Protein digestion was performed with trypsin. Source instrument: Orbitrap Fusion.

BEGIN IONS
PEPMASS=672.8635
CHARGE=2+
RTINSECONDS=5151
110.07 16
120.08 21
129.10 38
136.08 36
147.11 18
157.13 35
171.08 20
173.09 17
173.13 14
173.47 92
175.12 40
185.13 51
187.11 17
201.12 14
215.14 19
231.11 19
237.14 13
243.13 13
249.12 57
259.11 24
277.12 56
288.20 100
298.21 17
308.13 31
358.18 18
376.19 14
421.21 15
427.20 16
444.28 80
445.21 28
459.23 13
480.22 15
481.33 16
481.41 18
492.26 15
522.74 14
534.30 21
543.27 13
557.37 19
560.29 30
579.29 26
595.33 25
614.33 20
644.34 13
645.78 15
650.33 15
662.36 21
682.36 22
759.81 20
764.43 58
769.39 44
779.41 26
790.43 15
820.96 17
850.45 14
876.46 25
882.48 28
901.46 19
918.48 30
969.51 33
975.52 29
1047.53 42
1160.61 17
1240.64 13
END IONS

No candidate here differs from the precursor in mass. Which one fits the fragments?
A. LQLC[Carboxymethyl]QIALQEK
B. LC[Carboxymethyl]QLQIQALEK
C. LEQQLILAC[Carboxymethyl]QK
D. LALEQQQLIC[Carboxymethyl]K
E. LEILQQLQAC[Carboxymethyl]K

D; LALEQQQLIC[Carboxymethyl]K. The matched b and y ions number 1 for A, 1 for B, 2 for C, 11 for D and 3 for E.

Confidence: almost certain, 99%
Fragment ions:
y1-H2O: 129.10
y1: 147.11
a2: 157.13
b2: 185.13
b3: 298.21
y2: 308.13
y3: 421.21
y4: 534.30
y5: 662.36
y6: 790.43
y7-NH3: 901.46
y7: 918.48
y8: 1047.53
y9: 1160.61
Likely interfering peptide: EFVSISSPAHVAT, charge 2, m/z 672.84; its peaks: b2 277.12, b3 376.19, y6 595.33, y7 682.36, y8 769.39, y9 882.48, y10 969.51